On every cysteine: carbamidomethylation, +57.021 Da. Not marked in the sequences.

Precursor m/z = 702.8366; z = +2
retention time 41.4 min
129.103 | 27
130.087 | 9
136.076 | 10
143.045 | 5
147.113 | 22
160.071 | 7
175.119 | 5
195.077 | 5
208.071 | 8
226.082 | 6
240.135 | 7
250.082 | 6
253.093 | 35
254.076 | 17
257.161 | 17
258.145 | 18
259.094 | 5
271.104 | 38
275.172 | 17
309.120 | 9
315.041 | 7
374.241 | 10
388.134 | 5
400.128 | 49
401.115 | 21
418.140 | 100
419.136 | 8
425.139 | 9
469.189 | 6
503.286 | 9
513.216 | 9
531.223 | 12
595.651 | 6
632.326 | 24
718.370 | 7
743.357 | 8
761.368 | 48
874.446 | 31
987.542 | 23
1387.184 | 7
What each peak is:
418.14 b3
400.13 b3-H2O
761.37 y6
874.45 y7
129.10 y1-H2O
632.33 y5
987.54 y8
147.11 y1
401.12 b3-NH3
258.15 y2-NH3
257.16 y2-H2O
275.17 y2
531.22 b4
374.24 y3
513.22 b4-H2O
130.09 y1-NH3
503.29 y4
743.36 y6-H2O
259.09 int EE
388.13 int EEE
Candidate peptides:
#1 (+43.01)-N(+0.98)QMLIEEEVQK (prob. 60%)
#2 (+43.01)-NQ(+0.98)MLIEEEVQK (prob. 40%)
Protein: Ubiquitin carboxyl-terminal hydrolase isozyme L5 (UCHL5, Q9Y5K5)
Protein's organism: Homo sapiens
Observed mass: 1403.659 Da

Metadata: Species: Homo sapiens. The digest was prepared with trypsin. How were the ions fragmented? By HCD.